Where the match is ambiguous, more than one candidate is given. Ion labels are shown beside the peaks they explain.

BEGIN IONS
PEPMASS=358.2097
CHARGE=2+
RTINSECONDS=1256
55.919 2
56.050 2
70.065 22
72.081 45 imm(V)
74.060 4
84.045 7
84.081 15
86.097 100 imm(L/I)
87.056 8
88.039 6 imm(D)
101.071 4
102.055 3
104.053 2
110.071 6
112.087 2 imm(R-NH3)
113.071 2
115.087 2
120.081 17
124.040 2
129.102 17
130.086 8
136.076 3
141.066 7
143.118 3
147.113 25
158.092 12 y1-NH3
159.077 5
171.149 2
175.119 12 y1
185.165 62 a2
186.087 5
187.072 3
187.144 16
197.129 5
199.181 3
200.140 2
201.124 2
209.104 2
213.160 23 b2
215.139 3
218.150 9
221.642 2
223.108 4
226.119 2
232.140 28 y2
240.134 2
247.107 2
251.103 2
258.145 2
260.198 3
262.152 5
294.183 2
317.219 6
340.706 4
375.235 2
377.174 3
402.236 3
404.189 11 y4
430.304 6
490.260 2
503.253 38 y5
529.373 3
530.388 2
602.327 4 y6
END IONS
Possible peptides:
1. LVVGDGR | 95%
Mods: none; Theoretical neutral mass: 714.4024 Da; Precursor mass error: +3.4 ppm; Bonds covered: 5 of 6; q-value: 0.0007; Organism: Mus musculus

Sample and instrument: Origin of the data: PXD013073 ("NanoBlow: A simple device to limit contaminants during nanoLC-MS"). The sample was prepared from Mus musculus. Sample details: material: brain tryptic digest; dose: 100 ng peptide injected. Proteolytic enzyme: trypsin. Spectra were recorded on Q Exactive using HCD fragmentation.